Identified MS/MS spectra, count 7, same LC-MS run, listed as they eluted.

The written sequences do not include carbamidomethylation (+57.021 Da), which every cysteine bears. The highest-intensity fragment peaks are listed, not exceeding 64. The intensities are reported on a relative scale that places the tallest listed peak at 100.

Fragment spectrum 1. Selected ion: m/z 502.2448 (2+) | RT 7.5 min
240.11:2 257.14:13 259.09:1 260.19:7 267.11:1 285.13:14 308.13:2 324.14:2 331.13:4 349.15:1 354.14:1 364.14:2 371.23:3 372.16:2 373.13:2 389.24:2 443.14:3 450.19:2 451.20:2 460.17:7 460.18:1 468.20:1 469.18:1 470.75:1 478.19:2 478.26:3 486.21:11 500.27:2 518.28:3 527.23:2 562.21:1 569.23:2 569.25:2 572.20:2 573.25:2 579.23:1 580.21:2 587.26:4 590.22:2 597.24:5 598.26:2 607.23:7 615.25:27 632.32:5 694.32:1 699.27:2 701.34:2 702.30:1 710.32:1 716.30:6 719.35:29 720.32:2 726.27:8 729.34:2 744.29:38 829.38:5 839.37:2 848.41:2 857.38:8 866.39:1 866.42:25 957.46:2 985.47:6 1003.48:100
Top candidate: HFSNEEIK (prob. 99%)
Modifications: none | Calculated monoisotopic mass: 1002.4771 Da | Precursor mass error: -2.0 ppm
Annotation: 260.19 = y2+ | 389.24 = y3+ | 518.28 = y4+ | 632.32 = y5+ | 719.35 = y6+ | 866.42 = y7+ | 285.13 = b2+ | 372.16 = b3+ | 486.21 = b4+ | 615.25 = b5+ | 308.13 = b5++ | 744.29 = b6+ | 857.38 = b7+ | 371.23 = y3-H2O+ | 500.27 = y4-H2O+ | 701.34 = y6-H2O+ | 848.41 = y7-H2O+ | 468.20 = b4-H2O+ | 469.18 = b4-NH3+ | 597.24 = b5-H2O+ | 364.14 = b6-NH3++ | 839.37 = b7-H2O+ | 257.14 = a2+ | 587.26 = a5+ | 716.30 = a6+ | 829.38 = a7+ | 1003.48 = precursor+ | 259.09 = internal-EE | 331.13 = internal-SNE | 349.15 = internal-FSN | 373.13 = internal-NEE | 460.17 = internal-SNEE | 478.19 = internal-FSNE

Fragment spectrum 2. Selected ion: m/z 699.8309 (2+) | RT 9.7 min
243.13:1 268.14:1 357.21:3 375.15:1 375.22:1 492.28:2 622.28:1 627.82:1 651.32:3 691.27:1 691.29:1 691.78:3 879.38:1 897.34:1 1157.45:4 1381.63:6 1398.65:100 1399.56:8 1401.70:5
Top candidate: KIDYNCTEIDK (prob. 90%)
Modifications: only the fixed ones | Calculated monoisotopic mass: 1397.6497 Da | Precursor mass error: -1.7 ppm
Annotation: 375.22 = y3+ | 879.38 = y7+ | 357.21 = b3+ | 1398.65 = precursor+

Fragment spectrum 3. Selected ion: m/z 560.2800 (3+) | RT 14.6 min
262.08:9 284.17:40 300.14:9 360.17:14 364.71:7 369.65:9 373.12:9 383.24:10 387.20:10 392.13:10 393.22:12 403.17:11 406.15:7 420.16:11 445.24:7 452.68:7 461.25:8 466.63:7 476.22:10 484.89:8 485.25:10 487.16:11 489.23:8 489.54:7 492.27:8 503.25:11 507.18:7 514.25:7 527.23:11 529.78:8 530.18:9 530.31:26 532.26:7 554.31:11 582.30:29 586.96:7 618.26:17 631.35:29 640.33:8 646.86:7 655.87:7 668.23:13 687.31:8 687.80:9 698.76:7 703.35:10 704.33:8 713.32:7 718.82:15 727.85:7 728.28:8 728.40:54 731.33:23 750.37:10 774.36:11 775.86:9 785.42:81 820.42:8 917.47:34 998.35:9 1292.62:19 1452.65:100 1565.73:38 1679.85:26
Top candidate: LLCETNYGPTFVHK (prob. 99%)
Modifications: only the fixed ones | Calculated monoisotopic mass: 1677.8185 Da | Precursor mass error: -0.2 ppm
Annotation: 284.17 = y2+ | 383.24 = y3+ | 530.31 = y4+ | 631.35 = y5+ | 728.40 = y6+ | 364.71 = y6++ | 785.42 = y7+ | 393.22 = y7++ | 582.30 = y10++ | 1292.62 = y11+ | 1452.65 = y12+ | 484.89 = y12+++ | 1565.73 = y13+ | 387.20 = b3+ | 731.33 = b6+ | 774.36 = y13-H2O++ | 713.32 = b6-H2O+ | 403.17 = internal-LCE | 445.24 = internal-PTFV | 485.25 = internal-TFVH

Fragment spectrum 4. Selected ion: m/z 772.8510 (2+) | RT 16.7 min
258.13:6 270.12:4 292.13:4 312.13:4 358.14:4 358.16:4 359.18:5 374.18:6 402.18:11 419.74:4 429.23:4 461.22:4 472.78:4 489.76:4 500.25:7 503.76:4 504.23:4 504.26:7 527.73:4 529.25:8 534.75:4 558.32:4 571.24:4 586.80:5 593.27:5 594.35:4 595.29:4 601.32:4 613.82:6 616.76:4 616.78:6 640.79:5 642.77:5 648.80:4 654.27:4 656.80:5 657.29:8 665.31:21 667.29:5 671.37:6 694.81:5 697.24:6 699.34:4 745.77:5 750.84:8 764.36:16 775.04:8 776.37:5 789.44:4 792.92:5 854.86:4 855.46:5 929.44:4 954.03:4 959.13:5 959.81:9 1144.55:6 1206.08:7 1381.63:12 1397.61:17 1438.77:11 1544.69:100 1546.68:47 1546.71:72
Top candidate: GSAWTNYNFEEVK (prob. 90%)
Modifications: none | Calculated monoisotopic mass: 1543.6943 Da | Precursor mass error: -4.4 ppm
Annotation: 504.26 = y4+ | 665.31 = y10++ | 402.18 = b4+ | 656.80 = y10-NH3++ | 374.18 = a4+ | 764.36 = precursor-NH3++

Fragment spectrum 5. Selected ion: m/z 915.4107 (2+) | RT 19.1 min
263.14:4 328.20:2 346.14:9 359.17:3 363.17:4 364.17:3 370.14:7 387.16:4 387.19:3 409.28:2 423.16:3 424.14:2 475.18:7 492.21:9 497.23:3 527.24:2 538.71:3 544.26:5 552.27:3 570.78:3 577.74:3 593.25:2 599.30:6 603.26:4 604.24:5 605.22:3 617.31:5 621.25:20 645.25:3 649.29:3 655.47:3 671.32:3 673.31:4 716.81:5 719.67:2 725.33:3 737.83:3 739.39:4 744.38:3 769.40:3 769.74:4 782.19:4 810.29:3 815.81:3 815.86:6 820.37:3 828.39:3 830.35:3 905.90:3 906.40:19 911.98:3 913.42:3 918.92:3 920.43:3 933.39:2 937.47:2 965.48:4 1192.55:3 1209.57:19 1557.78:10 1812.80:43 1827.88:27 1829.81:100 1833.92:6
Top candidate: QAYEEPM[Oxidation]WLNFNGSK (prob. 90%)
Modifications: oxidation on M7 | Calculated monoisotopic mass: 1828.8090 Da | Precursor mass error: -1.2 ppm
Annotation: 552.27 = y5+ | 965.48 = y8+ | 1209.57 = y10+ | 815.86 = y13++ | 363.17 = b3+ | 492.21 = b4+ | 621.25 = b5+ | 387.19 = y4-H2O+ | 649.29 = y6-NH3+ | 1192.55 = y10-NH3+ | 725.33 = y12-H2O++ | 346.14 = b3-NH3+ | 475.18 = b4-NH3+ | 906.40 = precursor-H2O++ | 1829.81 = precursor+ | 544.26 = internal-PM[Oxidation]WL

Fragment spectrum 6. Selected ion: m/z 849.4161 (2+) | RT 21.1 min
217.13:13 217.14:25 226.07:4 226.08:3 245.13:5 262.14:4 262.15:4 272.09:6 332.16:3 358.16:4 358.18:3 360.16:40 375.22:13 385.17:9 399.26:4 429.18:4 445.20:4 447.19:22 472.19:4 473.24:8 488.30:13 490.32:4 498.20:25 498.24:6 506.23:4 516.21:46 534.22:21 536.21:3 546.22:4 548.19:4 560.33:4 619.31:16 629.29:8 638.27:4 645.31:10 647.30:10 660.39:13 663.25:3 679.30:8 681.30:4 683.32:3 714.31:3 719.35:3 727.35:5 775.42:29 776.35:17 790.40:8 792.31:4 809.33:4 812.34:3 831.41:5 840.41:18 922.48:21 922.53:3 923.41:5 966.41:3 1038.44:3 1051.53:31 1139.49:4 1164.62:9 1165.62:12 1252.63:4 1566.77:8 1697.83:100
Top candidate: MIDSSLEFDTALIDK (prob. 99%)
Modifications: none | Calculated monoisotopic mass: 1696.8230 Da | Precursor mass error: -3.1 ppm
Annotation: 262.14 = y2+ | 375.22 = y3+ | 488.30 = y4+ | 660.39 = y6+ | 775.42 = y7+ | 922.48 = y8+ | 1051.53 = y9+ | 1164.62 = y10+ | 727.35 = y13++ | 1566.77 = y14+ | 245.13 = b2+ | 360.16 = b3+ | 447.19 = b4+ | 534.22 = b5+ | 647.30 = b6+ | 776.35 = b7+ | 923.41 = b8+ | 1038.44 = b9+ | 1139.49 = b10+ | 429.18 = b4-H2O+ | 516.21 = b5-H2O+ | 629.29 = b6-H2O+ | 217.14 = a2+ | 332.16 = a3+ | 506.23 = a5+ | 619.31 = a6+ | 840.41 = precursor-H2O++ | 1697.83 = precursor+ | 399.26 = internal-TALI | 1165.62 = y10+ iso1

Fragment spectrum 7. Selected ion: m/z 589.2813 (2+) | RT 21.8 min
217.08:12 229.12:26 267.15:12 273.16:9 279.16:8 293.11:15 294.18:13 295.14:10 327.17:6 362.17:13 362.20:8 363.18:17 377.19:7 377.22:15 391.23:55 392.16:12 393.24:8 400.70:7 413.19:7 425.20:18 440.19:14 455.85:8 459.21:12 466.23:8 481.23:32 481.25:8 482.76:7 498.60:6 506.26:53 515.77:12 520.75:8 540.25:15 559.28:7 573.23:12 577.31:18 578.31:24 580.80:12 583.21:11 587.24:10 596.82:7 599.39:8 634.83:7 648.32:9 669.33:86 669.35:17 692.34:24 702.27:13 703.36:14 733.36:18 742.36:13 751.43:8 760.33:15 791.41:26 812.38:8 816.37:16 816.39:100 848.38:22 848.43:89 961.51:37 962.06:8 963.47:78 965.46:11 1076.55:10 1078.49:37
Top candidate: VDFFYEVMK (prob. 99%)
Modifications: none | Calculated monoisotopic mass: 1176.5525 Da | Precursor mass error: -3.8 ppm
Annotation: 377.22 = y3+ | 506.26 = y4+ | 669.33 = y5+ | 816.39 = y6+ | 963.47 = y7+ | 1078.49 = y8+ | 362.17 = b3+ | 573.23 = internal-DFFY

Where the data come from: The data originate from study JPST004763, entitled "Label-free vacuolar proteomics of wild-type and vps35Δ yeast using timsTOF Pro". The sample derives from Saccharomyces cerevisiae. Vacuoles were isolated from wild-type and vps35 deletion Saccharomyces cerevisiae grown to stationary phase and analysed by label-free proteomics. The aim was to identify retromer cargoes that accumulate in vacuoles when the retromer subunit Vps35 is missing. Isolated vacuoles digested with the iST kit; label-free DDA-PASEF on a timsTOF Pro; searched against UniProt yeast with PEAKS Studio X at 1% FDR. Conditions of this sample: strain: BY4741; material: isolated vacuoles; genotype: vps35 deletion; time: stationary phase. Proteins were digested with trypsin. The mass spectrometer was timsTOF Pro.